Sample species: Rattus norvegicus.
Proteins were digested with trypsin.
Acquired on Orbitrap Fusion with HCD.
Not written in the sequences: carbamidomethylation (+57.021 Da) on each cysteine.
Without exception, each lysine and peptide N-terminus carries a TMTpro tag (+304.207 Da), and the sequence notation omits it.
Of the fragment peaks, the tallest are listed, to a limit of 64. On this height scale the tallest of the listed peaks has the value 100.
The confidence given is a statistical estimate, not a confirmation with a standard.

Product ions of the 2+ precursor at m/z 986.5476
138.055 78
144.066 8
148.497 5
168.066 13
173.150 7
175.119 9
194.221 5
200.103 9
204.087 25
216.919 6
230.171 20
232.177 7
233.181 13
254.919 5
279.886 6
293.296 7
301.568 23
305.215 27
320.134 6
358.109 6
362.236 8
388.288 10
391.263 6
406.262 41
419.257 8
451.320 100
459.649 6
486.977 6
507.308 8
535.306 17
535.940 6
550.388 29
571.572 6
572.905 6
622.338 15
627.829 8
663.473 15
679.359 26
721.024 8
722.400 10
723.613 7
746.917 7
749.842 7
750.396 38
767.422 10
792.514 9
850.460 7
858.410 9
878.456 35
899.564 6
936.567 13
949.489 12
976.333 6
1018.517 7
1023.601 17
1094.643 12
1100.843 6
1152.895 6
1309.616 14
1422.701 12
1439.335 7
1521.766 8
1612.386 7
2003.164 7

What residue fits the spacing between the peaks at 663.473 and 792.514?
The residue matching the gap of 129.041 is glutamate (E), residue mass 129.043.

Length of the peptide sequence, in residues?
Its length is 14 residues.

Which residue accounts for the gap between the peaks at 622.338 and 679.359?
The gap equals 57.021 and corresponds to glycine (G), which has a residue mass of 57.021.

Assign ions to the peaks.
451.320 y1 +K; 550.388 y2 +V; 663.473 y3 +L; 792.514 y4 +E; 936.567 y6 +GS; 1023.601 y7 +S; 1094.643 y8 +A; 406.262 b1 +T; 535.306 b2 +E; 622.338 b3 +S; 679.359 b4 +G; 750.396 b5 +A; 878.456 b6 +Q; 949.489 b7 +A; 1309.616 b11; 1422.701 b12 +L; 1521.766 b13 +V; 1018.517 b8-H2O; 507.308 a2; 722.400 a5; 850.460 a6; 200.103 internal-AQ; 305.215 whole tag

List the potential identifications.
TESGAQASGSELVK 0.99

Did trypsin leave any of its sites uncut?
None present.